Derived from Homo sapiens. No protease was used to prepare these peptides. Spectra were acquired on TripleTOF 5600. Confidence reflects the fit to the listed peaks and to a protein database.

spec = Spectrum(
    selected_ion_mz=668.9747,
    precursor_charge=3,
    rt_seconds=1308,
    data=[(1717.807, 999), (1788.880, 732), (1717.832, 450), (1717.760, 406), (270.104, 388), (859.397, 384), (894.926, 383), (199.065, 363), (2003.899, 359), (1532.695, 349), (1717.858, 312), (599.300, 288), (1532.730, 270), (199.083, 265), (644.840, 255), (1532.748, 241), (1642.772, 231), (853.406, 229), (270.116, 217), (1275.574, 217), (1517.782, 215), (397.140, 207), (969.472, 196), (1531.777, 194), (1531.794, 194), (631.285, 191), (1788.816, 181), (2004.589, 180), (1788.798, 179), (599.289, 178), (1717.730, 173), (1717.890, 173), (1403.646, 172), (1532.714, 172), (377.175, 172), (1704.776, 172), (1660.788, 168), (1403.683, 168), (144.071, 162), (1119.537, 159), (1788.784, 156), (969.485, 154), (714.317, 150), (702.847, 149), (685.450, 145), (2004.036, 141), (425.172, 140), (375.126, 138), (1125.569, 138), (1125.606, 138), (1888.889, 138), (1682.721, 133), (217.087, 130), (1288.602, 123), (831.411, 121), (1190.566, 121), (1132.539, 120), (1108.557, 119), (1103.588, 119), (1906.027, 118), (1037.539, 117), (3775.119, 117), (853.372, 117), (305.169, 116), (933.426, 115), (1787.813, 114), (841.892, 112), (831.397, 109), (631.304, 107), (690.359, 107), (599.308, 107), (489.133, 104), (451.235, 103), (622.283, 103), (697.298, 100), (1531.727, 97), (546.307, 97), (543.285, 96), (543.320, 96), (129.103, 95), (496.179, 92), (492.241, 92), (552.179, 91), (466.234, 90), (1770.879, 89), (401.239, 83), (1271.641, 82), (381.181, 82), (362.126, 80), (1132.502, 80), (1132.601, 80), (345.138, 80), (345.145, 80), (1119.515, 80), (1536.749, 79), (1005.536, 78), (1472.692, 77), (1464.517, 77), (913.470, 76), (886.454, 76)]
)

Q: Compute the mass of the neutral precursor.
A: Neutral mass = 3 × (m/z − 1.00728) = 2003.902 Da.

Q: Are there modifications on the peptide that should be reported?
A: No modifications to list.

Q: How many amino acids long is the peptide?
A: 17 residues.

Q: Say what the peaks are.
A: [(599.289, "y4"), (714.317, "y5"), (492.241, "y7^2"), (1125.569, "y9"), (1288.602, "y10"), (644.840, "y10^2"), (1403.683, "y11"), (1532.714, "y12"), (1660.788, "y13"), (1717.807, "y14"), (859.397, "y14^2"), (1788.816, "y15"), (894.926, "y15^2"), (217.087, "b2"), (345.138, "b4"), (305.169, "y2-NH3"), (697.298, "y5-NH3"), (853.406, "y6-NH3"), (1037.539, "y8-NH3"), (1108.557, "y9-NH3"), (1271.641, "y10-NH3"), (1642.772, "y13-H2O"), (1770.879, "y15-H2O"), (199.065, "b2-H2O"), (270.104, "b3-H2O")]

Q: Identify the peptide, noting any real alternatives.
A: DTAGQEDYAAIRDNYFR
Conf.: 99%

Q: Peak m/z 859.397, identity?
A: m/z 859.397: y14^2, the last 14 residues (GQEDYAAIRDNYFR), charge 2+.

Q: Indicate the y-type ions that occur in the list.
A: y4, y5, y7, y9, y10, y11, y12, y13, y14 and y15.

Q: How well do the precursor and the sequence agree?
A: The theoretical m/z is 668.9731, which gives an error of +2.5 ppm.

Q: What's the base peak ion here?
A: m/z: 1717.807 | Ion: y14 | Description: the last 14 residues (GQEDYAAIRDNYFR), charge 1+